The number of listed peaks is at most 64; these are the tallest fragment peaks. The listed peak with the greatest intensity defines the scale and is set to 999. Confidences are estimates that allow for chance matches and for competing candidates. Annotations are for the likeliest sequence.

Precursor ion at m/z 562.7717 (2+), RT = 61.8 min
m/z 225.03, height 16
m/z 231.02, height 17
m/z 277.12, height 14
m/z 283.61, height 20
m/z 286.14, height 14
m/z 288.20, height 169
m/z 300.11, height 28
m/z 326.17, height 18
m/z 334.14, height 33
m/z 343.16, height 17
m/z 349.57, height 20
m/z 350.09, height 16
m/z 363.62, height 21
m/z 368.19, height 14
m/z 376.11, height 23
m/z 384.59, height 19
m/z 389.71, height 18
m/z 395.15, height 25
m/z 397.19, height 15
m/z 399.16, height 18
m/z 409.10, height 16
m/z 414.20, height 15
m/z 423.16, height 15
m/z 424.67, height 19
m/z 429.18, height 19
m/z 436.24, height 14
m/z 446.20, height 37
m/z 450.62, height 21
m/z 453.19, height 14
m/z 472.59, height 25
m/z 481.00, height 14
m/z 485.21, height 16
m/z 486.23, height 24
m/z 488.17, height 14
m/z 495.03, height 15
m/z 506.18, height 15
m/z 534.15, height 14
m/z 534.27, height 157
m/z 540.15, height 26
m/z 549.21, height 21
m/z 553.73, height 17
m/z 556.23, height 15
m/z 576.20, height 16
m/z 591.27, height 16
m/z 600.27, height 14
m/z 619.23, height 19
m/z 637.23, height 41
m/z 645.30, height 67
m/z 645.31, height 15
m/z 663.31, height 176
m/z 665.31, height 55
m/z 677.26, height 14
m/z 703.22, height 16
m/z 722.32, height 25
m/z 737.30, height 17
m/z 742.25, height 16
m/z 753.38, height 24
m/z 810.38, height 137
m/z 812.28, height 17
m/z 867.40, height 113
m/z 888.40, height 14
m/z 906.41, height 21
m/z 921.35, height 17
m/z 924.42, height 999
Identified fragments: 288.20 -> y2; 334.14 -> int(GFE); 376.11 -> int(EMD); 534.27 -> y4; 591.27 -> b6; 645.30 -> y5-H2O; 663.31 -> y5; 722.32 -> b7; 810.38 -> y6; 867.40 -> y7; 906.41 -> y8-H2O; 924.42 -> y8
Plausible peptides:
* SLGGFEMDLR: confident, 99%
Precursor mass error: -3.9 ppm
Bonds covered: 7 of 9
Residues whose order the peaks leave open: S1-L2, L9-R10

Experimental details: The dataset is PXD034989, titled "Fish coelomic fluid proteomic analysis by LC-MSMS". Protein cleavage by trypsin. These spectra were measured on timsTOF Pro.